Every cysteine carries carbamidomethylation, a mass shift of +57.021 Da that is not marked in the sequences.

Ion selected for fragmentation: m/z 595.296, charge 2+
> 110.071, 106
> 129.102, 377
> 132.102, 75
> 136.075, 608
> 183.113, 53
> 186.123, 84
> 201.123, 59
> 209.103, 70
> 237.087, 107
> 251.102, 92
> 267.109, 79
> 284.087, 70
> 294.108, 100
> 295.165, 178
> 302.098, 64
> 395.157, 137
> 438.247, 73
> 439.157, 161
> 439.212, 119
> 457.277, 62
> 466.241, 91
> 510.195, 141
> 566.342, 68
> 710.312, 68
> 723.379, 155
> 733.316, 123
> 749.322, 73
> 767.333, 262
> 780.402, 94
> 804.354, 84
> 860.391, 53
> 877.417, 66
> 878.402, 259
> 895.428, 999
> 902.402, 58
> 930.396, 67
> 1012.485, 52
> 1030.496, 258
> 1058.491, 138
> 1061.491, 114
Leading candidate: KGTVAHEGDYL
Estimated confidence: secure
Calculated monoisotopic mass: 1188.5775 Da; Bonds covered: 8 of 10; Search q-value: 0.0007; Precursor neutral mass: 1188.577 Da; Order not fixed by the main ion series: T3-V4, H6-E7
Marked peaks:
- 895.428: b9
- 136.075: imm Y
- 878.402: b9-NH3
- 1030.496: a10
- 295.165: y2
- 439.157: int(HEGD)
- 723.379: b7
- 1058.491: b10
- 733.316: y6
- 439.212: b9-H2O++
- 1061.491: y10
- 110.071: imm H
- 780.402: b8
- 804.354: y7
- 186.123: b2
- 267.109: int(HE)
- 132.102: y1
- 209.103: int(AH)
- 284.087: int(EGD-H2O)
- 877.417: b9-H2O
- 302.098: int(EGD)
- 457.277: b5
- 201.123: int(TV)
- 183.113: int(TV-H2O)

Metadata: Taxon: Caenorhabditis elegans. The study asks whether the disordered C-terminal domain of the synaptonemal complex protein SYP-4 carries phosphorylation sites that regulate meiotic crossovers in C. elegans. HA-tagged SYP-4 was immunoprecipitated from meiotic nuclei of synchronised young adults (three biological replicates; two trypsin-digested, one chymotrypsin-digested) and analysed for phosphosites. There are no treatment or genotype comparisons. Sample details: strain: syp-4::ha(ie29); gfp::cosa-1(meIs8); genotype: HA-tagged SYP-4, GFP-tagged COSA-1; material: meiotic nuclei from germline; time: young adult (48 hours after L1); medium: peptone-enriched nematode growth medium with E. coli OP50; treatment: bait: anti-HA antibody (SYP-4::HA); extract: anti-HA immunoprecipitation, in-gel digestion. Digestion: chymotrypsin.